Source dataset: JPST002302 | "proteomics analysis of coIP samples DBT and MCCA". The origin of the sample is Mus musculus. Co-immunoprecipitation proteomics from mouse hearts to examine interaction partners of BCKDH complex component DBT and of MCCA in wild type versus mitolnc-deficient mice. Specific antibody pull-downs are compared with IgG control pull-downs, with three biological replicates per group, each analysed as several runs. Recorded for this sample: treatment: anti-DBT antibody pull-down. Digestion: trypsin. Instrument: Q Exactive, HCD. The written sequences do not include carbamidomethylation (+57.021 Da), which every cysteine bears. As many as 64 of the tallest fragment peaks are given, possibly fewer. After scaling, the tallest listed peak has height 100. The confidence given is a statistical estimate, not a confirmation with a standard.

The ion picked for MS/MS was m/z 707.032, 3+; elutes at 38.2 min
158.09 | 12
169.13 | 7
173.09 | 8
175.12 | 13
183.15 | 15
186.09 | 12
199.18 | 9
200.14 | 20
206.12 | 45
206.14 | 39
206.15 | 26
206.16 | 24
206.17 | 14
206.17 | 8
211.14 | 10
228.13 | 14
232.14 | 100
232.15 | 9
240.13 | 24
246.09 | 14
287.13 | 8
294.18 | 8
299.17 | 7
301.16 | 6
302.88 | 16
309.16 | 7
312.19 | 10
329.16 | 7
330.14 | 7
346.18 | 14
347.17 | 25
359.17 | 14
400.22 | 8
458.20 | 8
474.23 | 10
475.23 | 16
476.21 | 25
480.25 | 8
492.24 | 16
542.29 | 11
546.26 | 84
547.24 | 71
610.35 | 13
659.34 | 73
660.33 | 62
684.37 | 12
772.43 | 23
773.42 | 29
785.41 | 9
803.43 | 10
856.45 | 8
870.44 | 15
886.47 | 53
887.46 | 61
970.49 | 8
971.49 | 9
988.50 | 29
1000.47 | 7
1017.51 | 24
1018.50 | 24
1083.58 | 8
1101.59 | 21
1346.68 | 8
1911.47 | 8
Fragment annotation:
y_1	175.12
y_2	232.14
y_3	347.17
y_4	476.21
y_5	547.24
y_6	660.33
y_7	773.42
y_8	887.46
y_9	1018.50
b_4	492.24
b_7	803.43
b_9	988.50
b_10	1101.59
b_12	1346.68
y_1-NH3	158.09
y_3-H2O	329.16
y_3-NH3	330.14
y_4-H2O	458.20
y_8-NH3	870.44
y_9-H2O	1000.47
b_2-H2O	240.13
b_4-H2O	474.23
b_6-H2O	684.37
b_7-H2O	785.41
b_8-H2O	856.45
b_9-H2O	970.49
b_9-NH3	971.49
b_10-H2O	1083.58
b_10-H2O²⁺	542.29
int TA	173.09
int PL-CO	183.15
int AN	186.09
int NL-CO	200.14
int PL	211.14
int NL	228.13
int MN	246.09
int TAN	287.13
int PLT-H2O	294.18
int ANL	299.17
int PLT	312.19
int NLM	359.17
int LTAN	400.22
int PLTANL	610.35
Possible identities:
1. EKFSPLTANLMNLLAEN[Deamidated]GR [90%]
Modifications: deamidation on N17
Matched intensity: 61%
Backbone bonds with an ion: 12 of 18
From protein: ATP synthase peripheral stalk subunit OSCP, mitochondrial (Atp5po, Q9DB20)
Residues: 99-117
Taxon: Mus musculus
Precursor neutral mass: 2118.074 Da